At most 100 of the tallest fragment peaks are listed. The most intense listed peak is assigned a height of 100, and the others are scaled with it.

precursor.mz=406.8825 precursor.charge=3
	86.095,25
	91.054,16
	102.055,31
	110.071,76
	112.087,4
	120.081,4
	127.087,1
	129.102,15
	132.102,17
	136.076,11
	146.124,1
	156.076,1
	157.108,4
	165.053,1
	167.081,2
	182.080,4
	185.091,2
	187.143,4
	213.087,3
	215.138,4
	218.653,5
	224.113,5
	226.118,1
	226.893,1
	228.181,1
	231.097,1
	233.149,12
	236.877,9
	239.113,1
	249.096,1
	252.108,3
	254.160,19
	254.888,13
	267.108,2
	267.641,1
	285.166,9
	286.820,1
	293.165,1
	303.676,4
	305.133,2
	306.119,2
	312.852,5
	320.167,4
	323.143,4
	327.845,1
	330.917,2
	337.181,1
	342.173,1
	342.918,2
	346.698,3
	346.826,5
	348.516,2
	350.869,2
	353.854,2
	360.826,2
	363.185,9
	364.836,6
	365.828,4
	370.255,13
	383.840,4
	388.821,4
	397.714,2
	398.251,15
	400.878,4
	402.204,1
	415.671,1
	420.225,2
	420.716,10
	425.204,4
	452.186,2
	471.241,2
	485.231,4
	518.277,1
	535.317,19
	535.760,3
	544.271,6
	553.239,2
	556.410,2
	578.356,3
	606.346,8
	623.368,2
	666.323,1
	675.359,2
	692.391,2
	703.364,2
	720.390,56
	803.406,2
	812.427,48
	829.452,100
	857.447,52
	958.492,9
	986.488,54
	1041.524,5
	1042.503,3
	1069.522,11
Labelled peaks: y1+ = 132.102; y2+ = 233.149; b2+ = 285.166; b3+ = 398.251; b5+ = 606.346; b5++ = 303.676; b6+ = 720.390; b7+ = 857.447; b8+ = 986.488; b9++ = 544.271; y2-H2O+ = 215.138; y6-H2O+ = 666.323; b4-NH3+ = 518.277; b6-NH3+ = 703.364; b7-H2O++ = 420.225; b7-NH3++ = 420.716; b8-NH3++ = 485.231; b9-H2O+ = 1069.522; b9-NH3++ = 535.760; a3+ = 370.255; a6+ = 692.391; a7+ = 829.452; a8+ = 958.492; precursor-H2O+++ = 400.878; internal ET-H2O = 213.087; internal NH-CO = 224.113; internal ET = 231.097; internal HE-CO = 239.113; internal HE-H2O = 249.096; internal NH = 252.108; internal HE = 267.108; internal HAN = 323.143; internal ANHE = 452.186; imm L/I = 86.095; imm E = 102.055; imm H = 110.071; imm R-NH3 = 112.087
Candidate: RQIHANHETL (confidence 0.99)
PTMs: none | Mass error: -0.7 ppm | Intensity explained: 67% | Backbone bonds with an ion: 7 of 9 | Neutral mass: 1217.626 Da

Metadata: Sample source (organism): Homo sapiens. Recorded for this sample: extract: MHC class I immunoprecipitated peptides. Digestion protocol: none (no protease). Tandem mass spectra were obtained on orbitrap.